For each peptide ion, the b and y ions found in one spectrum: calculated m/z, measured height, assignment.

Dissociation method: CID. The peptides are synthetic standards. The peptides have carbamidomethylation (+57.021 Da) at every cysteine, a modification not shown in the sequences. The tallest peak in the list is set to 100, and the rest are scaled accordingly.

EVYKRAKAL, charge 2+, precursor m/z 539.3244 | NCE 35
203.139 (7%) y2 | 229.118 (10%) b2 | 331.234 (3%) y3 | 343.737 (5%) y6++ | 374.211 (8%) b6++ | 392.182 (2%) b3 | 402.271 (8%) y4 | 425.269 (86%) y7++ |
438.259 (97%) b7++ | 473.777 (100%) b8++ | 474.803 (58%) y8++ | 520.277 (1%) b4 | 558.372 (30%) y5 | 676.378 (6%) b5 | 686.467 (20%) y6 | 747.415 (3%) b6 |
849.531 (46%) y7 | 875.510 (9%) b7 | 946.547 (2%) b8 | 948.599 (1%) y8

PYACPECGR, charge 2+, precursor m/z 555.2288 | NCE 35
175.119 (2%) y1 | 232.140 (2%) y2 | 261.110 (28%) y4++ | 261.123 (28%) b2 | 309.637 (1%) y5++ | 332.160 (21%) b3 | 389.652 (4%) y6++ | 392.171 (8%) y3 |
425.171 (1%) y7++ | 492.191 (36%) b4 | 506.702 (11%) y8++ | 521.214 (3%) y4 | 589.244 (2%) b5 | 618.266 (85%) y5 | 718.286 (4%) b6 | 778.297 (47%) y6 |
849.334 (100%) y7 | 878.317 (1%) b7 | 935.339 (2%) b8 | 1012.398 (11%) y8

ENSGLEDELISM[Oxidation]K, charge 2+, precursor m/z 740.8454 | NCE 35
244.093 (4%) b2 | 294.148 (5%) y2 | 331.125 (1%) b3 | 381.180 (100%) y3 | 388.146 (1%) b4 | 426.213 (1%) y7++ | 494.264 (29%) y4 | 501.230 (4%) b5 |
547.276 (1%) y9++ | 575.787 (2%) y10++ | 607.348 (15%) y5 | 619.303 (15%) y11++ | 630.273 (4%) b6 | 676.324 (2%) y12++ | 736.391 (1%) y6 | 745.300 (1%) b7 |
851.418 (47%) y7 | 874.342 (2%) b8 | 980.461 (67%) y8 | 987.427 (5%) b9 | 1093.545 (7%) y9 | 1100.511 (26%) b10 | 1150.566 (12%) y10 | 1187.543 (2%) b11 |
1237.598 (16%) y11 | 1334.578 (1%) b12 | 1351.641 (1%) y12

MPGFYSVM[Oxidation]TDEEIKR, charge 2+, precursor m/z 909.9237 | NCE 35
286.122 (3%) b3 | 303.214 (7%) y2 | 416.298 (16%) y3 | 433.190 (11%) b4 | 445.733 (1%) y7++ | 519.250 (2%) y8++ | 545.341 (13%) y4 | 596.254 (21%) b5 |
612.300 (2%) y10++ | 674.383 (70%) y5 | 683.286 (6%) b6 | 693.832 (18%) y11++ | 767.366 (19%) y12++ | 782.354 (15%) b7 | 789.410 (20%) y6 | 795.877 (91%) y13++ |
822.868 (2%) b14++ | 844.403 (100%) y14++ | 890.458 (40%) y7 | 929.390 (3%) b8 | 1030.437 (2%) b9 | 1037.493 (55%) y8 | 1136.562 (25%) y9 | 1145.464 (29%) b10 |
1223.594 (75%) y10 | 1274.507 (5%) b11 | 1386.657 (50%) y11 | 1403.549 (5%) b12 | 1516.633 (6%) b13 | 1533.725 (4%) y12 | 1590.747 (8%) y13 | 1644.728 (8%) b14 |
1687.800 (1%) y14

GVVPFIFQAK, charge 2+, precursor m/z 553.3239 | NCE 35
157.097 (1%) b2 | 218.150 (1%) y2 | 256.166 (20%) b3 | 346.208 (1%) y3 | 353.218 (1%) b4 | 377.218 (1%) y6++ | 425.745 (100%) y7++ | 475.279 (31%) y8++ |
493.277 (4%) y4 | 500.287 (1%) b5 | 524.813 (3%) y9++ | 606.361 (1%) y5 | 613.371 (3%) b6 | 753.429 (1%) y6 | 760.439 (1%) b7 | 850.482 (74%) y7 |
888.498 (1%) b8 | 949.551 (2%) y8 | 959.535 (1%) b9

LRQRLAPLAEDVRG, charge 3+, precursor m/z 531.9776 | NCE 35
232.140 (1%) y2 | 270.192 (1%) b2 | 277.680 (1%) b4++ | 288.143 (1%) y5++ | 331.209 (56%) y3 | 334.222 (1%) b5++ | 369.740 (1%) b6++ | 380.203 (1%) y7++ |
398.251 (1%) b3 | 418.267 (1%) b7++ | 428.730 (2%) y8++ | 446.236 (2%) y4 | 464.248 (1%) y9++ | 474.809 (2%) b8++ | 510.327 (2%) b9++ | 520.790 (2%) y10++ |
554.352 (1%) b4 | 574.849 (2%) b10++ | 575.278 (3%) y5 | 632.362 (100%) b11++ | 646.315 (2%) y6 | 662.870 (1%) y12++ | 667.436 (1%) b5 | 681.896 (3%) b12++ |
738.473 (1%) b6 | 740.921 (1%) y13++ | 759.400 (1%) y7 | 835.526 (1%) b7 | 856.452 (2%) y8 | 927.489 (1%) y9 | 948.610 (1%) b8 | 1019.647 (1%) b9 |
1040.573 (1%) y10

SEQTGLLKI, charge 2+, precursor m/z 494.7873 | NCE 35
217.082 (34%) b2 | 260.197 (57%) y2 | 272.197 (1%) y5++ | 322.721 (1%) y6++ | 345.140 (11%) b3 | 373.281 (24%) y3 | 386.750 (16%) y7++ | 429.240 (43%) b8++ |
446.188 (20%) b4 | 451.271 (3%) y8++ | 486.365 (35%) y4 | 503.210 (2%) b5 | 543.386 (30%) y5 | 616.294 (31%) b6 | 644.434 (51%) y6 | 729.378 (100%) b7 |
772.493 (67%) y7 | 857.473 (54%) b8 | 901.535 (1%) y8

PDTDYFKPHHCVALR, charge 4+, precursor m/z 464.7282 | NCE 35
175.119 (8%) y1 | 180.124 (1%) y3++ | 213.087 (11%) b2 | 252.471 (2%) y6+++ | 288.203 (4%) y2 | 298.157 (5%) y7+++ | 309.673 (11%) y5++ | 314.135 (10%) b3 |
330.508 (6%) y8+++ | 359.240 (27%) y3 | 367.838 (7%) b9+++ | 373.206 (5%) y9+++ | 378.203 (100%) y6++ | 413.524 (18%) b10+++ | 422.229 (10%) y10+++ | 429.162 (48%) b4 |
434.198 (4%) b7++ | 446.732 (30%) y7++ | 458.309 (69%) y4 | 476.584 (83%) y11+++ | 495.259 (85%) y8++ | 499.891 (12%) b12+++ | 514.926 (8%) y12+++ | 523.570 (6%) b13+++ |
548.609 (57%) y13+++ | 551.254 (39%) b9++ | 559.306 (34%) y9++ | 561.265 (5%) b14+++ | 592.225 (17%) b5 | 618.339 (48%) y5 | 619.783 (25%) b10++ | 632.840 (16%) y10++ |
699.798 (3%) b11++ | 714.372 (10%) y11++ | 739.293 (10%) b6 | 749.333 (4%) b12++ | 755.398 (12%) y6 | 771.885 (8%) y12++ | 784.851 (1%) b13++ | 822.409 (1%) y13++ |
841.393 (1%) b14++ | 867.388 (2%) b7 | 892.457 (2%) y7 | 964.441 (1%) b8 | 989.510 (1%) y8 | 1101.500 (1%) b9